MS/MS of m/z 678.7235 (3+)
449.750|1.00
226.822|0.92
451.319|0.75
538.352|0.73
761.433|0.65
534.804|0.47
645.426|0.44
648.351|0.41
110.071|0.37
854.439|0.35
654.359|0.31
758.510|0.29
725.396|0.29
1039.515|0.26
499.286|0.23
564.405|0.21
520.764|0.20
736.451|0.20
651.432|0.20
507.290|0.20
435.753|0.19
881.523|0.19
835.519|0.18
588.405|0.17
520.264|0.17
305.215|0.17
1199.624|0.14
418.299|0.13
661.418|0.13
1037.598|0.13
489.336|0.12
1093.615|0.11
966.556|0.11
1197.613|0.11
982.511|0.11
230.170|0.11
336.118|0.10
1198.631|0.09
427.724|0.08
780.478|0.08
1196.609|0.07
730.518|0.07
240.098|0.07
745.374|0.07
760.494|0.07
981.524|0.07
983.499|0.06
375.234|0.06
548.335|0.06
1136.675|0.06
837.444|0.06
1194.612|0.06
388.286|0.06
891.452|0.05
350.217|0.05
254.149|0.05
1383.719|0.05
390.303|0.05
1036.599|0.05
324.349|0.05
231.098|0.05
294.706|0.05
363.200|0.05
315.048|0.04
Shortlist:
- (tmtpro)-LDN(deam)LHVAMVGDLK(tmtpro) (0.98)
PTMs: a TMTpro tag on the N-terminus, deamidation on N3 and a TMTpro tag on K13
Calculated monoisotopic mass: 2033.1476 Da
Precursor mass error: +0.5 ppm
Intensity explained: 42%
Backbone bonds with an ion: 10 of 12
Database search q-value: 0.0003
Precursor neutral mass: 2033.149 Da
Ion assignments: immonium H at 110.071; intact tag at 305.215; internal LHV at 350.217; a1 at 390.303; b1 at 418.299; b5^2 at 449.750; y1 at 451.319; b6^2 at 499.286; b7^2 at 534.804; y2 at 564.405; b3 at 648.351; y3-H2O at 661.418; y4 at 736.451; b4 at 761.433; y5 at 835.519; y6 at 966.556; y7 at 1037.598; y8 at 1136.675

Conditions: Digestion of the proteins employed trypsin. MS used: Orbitrap Fusion Lumos.